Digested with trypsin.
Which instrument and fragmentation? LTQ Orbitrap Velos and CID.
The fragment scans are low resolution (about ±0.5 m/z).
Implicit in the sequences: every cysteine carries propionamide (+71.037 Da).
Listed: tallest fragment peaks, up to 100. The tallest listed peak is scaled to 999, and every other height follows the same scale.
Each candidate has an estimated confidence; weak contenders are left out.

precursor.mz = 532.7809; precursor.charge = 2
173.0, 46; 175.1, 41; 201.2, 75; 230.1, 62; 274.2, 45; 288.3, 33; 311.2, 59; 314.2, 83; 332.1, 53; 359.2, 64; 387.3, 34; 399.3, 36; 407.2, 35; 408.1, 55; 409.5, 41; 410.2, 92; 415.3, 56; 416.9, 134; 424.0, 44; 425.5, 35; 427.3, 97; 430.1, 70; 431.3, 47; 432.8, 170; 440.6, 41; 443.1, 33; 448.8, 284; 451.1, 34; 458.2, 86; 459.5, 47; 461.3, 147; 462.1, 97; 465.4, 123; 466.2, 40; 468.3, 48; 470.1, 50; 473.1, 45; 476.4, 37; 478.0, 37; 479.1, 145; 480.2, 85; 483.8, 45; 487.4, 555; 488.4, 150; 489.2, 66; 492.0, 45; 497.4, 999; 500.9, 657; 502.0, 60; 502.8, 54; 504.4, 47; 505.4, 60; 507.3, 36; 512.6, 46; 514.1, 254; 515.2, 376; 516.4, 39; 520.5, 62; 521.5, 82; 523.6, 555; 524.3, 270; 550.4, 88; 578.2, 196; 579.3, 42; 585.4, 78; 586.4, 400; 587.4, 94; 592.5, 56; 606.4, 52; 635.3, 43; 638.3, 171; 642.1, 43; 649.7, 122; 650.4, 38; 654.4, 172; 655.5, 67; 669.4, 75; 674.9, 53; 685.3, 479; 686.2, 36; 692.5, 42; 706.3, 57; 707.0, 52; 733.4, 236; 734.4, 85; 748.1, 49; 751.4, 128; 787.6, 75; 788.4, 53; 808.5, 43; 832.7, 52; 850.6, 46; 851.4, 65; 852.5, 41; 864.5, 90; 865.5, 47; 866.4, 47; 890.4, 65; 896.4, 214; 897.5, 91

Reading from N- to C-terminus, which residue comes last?
R, that is, arginine.

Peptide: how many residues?
10 residues.

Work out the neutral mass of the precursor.
By the relation M = (m/z − 1.00728) × 2, M is 1063.547 Da.

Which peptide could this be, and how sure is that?
APYM(ox)VGALAR
Posterior probability: 0.99

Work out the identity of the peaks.
175.1 (y_1), 314.2 (b_3-H2O), 332.1 (b_3), 359.2 (y_3), 448.8 (y_8 2+), 461.3 (b_4-H2O), 479.1 (b_4), 487.4 (y_5), 488.4 (y_5 isotope), 497.4 (y_9 2+), 523.6 (p-H2O 2+), 578.2 (b_5), 579.3 (b_5 isotope), 586.4 (y_6), 587.4 (y_6 isotope), 635.3 (b_6), 706.3 (b_7), 733.4 (y_7), 734.4 (y_7 isotope), 890.4 (b_9), 896.4 (y_8), 897.5 (y_8 isotope)

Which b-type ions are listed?
b3, b4, b5, b6, b7 and b9.

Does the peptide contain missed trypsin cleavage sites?
No.

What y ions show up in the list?
y1, y3, y5, y6, y7, y8 and y9.